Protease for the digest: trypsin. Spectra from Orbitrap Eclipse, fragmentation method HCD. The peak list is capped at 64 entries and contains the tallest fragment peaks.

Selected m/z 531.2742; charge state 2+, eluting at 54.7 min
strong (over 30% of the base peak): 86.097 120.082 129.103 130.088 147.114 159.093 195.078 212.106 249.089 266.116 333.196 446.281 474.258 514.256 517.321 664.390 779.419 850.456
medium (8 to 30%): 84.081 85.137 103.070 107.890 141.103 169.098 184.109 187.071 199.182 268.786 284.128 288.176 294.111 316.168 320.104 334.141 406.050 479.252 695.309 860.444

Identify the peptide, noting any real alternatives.
  NPADFALWK, confident, 99%

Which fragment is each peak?
Imm-K-NH3 = 84.081; Imm-L/I = 86.097; Imm-F = 120.082; y1-H2O = 129.103; y1-NH3 = 130.088; PA-CO internal = 141.103; y1 = 147.114; Imm-W = 159.093; PA internal = 169.098; a2 = 184.109; b2-NH3 = 195.078; b2 = 212.106; b3-NH3 = 266.116; PAD internal = 284.128; y2-NH3 = 316.168; y2 = 333.196; ADF internal = 334.141; y3 = 446.281; y8^2 = 474.258; y4 = 517.321; y5 = 664.390; y6 = 779.419; y7 = 850.456